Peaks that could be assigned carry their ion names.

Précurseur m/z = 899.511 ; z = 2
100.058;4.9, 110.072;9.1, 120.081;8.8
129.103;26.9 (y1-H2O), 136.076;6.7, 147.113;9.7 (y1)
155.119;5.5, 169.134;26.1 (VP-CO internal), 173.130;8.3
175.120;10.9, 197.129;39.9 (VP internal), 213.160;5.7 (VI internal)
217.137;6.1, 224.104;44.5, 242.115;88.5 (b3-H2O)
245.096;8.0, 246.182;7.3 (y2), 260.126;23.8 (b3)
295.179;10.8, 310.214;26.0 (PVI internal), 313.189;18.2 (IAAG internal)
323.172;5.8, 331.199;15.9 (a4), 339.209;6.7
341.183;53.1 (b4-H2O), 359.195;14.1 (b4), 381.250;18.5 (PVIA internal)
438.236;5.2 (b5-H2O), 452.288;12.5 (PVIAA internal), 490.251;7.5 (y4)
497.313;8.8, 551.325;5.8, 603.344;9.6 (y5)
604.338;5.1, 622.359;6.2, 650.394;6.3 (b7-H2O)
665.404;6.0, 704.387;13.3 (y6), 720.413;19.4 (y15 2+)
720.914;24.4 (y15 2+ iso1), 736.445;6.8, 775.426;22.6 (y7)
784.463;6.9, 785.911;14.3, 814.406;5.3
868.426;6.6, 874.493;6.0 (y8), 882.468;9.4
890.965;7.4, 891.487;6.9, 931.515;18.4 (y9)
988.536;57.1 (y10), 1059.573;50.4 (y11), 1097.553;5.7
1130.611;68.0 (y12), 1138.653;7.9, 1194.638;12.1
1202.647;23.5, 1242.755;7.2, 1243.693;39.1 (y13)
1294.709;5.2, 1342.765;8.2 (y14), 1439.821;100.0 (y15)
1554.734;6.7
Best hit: ASTVPVIAAGGVATLEDVK
Reliability: confident
Cleavages seen: 15 of 18
Protein match: 1-(5-phosphoribosyl)-5-[(5-phosphoribosylamino)methylideneamino] imidazole-4-carboxamide isomerase (hisA, P62353)
Stretches of unproven order: A1-T3, E16-D17

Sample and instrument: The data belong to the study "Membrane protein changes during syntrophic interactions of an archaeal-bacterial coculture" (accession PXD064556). Species in the dataset: Nitratidesulfovibrio vulgaris str. Hildenborough and Methanococcus maripaludis S2. The sample was digested using trypsin. Measured on Orbitrap Exploris 480 (HCD).